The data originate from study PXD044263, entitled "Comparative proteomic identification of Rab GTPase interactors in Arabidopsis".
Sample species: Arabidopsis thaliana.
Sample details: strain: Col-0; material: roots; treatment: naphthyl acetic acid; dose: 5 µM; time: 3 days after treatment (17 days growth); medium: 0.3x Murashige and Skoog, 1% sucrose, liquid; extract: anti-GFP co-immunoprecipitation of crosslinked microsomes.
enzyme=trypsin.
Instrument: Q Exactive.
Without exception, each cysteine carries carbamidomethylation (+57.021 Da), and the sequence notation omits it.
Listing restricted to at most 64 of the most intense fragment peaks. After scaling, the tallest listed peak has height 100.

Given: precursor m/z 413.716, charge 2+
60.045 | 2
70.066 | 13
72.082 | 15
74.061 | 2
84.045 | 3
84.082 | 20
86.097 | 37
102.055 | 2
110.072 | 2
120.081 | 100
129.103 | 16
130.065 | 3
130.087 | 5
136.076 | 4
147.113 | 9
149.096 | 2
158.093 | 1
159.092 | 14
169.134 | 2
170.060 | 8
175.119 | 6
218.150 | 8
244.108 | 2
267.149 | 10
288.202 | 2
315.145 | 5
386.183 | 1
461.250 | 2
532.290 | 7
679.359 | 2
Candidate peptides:
1. FFAGWAK (0.99)
Mods: none | Intensity explained: 66% | Bond coverage: 5 of 6 | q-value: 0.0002 | Observed mass: 825.417 Da | Order not shown by the fragments: G4-W5
Fragment assignments: {"immonium K-NH3": 84.082, "immonium F": 120.081, "y1-H2O": 129.103, "y1-NH3": 130.087, "y1": 147.113, "immonium W": 159.092, "y2": 218.150, "internal-GW": 244.108, "a2": 267.149, "internal-AGW": 315.145, "internal-AGWA": 386.183, "y4": 461.250, "y5": 532.290, "y6": 679.359}